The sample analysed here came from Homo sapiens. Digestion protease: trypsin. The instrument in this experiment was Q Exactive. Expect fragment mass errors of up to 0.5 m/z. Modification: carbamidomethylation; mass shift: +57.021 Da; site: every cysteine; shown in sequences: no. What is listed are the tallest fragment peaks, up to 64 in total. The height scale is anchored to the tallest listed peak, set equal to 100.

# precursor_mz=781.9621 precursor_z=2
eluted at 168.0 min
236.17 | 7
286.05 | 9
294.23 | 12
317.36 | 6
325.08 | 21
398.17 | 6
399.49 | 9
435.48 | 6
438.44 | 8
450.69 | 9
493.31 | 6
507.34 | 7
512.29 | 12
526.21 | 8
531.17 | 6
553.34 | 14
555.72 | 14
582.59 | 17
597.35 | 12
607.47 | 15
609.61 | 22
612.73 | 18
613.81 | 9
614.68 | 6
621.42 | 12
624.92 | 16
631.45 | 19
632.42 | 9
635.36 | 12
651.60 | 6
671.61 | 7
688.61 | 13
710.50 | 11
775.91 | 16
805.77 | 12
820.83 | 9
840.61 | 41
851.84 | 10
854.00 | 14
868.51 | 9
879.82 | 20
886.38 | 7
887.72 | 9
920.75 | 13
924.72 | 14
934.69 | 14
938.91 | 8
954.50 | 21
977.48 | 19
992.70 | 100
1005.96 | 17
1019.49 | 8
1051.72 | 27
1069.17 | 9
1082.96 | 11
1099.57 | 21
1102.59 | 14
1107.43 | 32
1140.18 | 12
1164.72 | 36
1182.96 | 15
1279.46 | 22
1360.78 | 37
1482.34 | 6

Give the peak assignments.
- 399.49: y4
- 609.61: y6 +PL
- 840.61: b8
- 954.50: b9 +N
- 1164.72: b11 +PL
- 1360.78: b13 +PV
- 512.29: b5 or y5
- 1051.72: y10 or b10

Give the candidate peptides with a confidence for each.
LVAEVSLQNPLPVAL (prob. 98%)

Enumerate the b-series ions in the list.
b8, b9, b11 and b13.